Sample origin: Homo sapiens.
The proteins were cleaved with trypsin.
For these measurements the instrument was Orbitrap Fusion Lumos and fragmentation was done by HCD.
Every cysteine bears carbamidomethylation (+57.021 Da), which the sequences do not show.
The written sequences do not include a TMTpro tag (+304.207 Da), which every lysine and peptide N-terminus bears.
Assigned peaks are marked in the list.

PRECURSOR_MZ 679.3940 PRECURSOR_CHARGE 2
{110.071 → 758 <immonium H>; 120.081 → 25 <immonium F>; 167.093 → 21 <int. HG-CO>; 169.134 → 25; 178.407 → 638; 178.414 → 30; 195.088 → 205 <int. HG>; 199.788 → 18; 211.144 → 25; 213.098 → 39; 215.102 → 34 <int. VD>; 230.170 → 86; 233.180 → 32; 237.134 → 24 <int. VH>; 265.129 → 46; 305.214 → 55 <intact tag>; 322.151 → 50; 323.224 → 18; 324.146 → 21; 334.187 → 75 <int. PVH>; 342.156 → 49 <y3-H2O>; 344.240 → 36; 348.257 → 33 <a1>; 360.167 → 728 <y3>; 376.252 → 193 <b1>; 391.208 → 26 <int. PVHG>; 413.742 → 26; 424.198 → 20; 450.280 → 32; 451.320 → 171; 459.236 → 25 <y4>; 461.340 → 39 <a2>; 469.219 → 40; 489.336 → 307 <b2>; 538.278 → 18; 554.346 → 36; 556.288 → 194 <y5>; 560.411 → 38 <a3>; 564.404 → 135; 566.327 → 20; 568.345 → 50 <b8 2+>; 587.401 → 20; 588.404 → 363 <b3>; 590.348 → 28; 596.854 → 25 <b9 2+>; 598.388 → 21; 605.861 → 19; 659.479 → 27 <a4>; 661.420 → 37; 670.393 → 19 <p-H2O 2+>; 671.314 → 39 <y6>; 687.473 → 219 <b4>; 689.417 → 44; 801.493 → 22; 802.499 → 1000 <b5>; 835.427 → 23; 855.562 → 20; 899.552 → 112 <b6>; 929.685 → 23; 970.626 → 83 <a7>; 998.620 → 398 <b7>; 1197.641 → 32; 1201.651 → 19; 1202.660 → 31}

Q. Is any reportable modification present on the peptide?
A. None to report.

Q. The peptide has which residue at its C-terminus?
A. F, phenylalanine.

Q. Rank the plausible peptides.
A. {"AIVVDPVHGF": 0.99}

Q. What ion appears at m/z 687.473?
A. m/z 687.473 is due to b4, that is, the first 4 residues (AIVV), charge 1+.

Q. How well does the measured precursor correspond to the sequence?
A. The computed m/z is 679.3936; the error is therefore +0.6 ppm.

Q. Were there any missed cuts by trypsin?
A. Zero.